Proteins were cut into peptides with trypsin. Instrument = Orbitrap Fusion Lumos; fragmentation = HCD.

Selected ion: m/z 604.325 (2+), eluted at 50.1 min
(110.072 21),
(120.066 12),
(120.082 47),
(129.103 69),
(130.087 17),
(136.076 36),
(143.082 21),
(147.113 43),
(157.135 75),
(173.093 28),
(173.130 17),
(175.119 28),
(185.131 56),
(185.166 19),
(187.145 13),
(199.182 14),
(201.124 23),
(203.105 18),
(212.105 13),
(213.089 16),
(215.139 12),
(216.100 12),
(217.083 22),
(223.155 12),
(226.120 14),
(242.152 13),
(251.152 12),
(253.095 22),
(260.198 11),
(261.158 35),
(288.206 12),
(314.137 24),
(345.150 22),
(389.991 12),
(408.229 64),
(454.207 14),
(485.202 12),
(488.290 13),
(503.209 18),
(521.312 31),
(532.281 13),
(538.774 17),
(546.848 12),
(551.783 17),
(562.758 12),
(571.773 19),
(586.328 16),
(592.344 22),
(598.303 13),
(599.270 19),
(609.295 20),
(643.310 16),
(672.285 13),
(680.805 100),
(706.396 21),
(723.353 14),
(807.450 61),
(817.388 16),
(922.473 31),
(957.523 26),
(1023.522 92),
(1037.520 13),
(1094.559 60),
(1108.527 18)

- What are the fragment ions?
  147.113 (y1 +K), 261.158 (y2 +N), 408.229 (y3 +F), 521.312 (y4 +I), 592.344 (y5 +A), 706.396 (y6 +N), 807.450 (y7 +T), 922.473 (y8 +D), 1023.522 (y9 +T), 1094.559 (y10 +A), 185.131 (b2 +IA), 129.103 (y1-H2O), 130.087 (y1-NH3), 538.774 (y10-H2O^2), 599.270 (b6-NH3), 157.135 (a2), 173.093 (internal AT), 216.100 (internal TN), 217.083 (internal TD), 120.082 (imm. F)

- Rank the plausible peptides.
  {"IATDTNAIFNK": "99%"}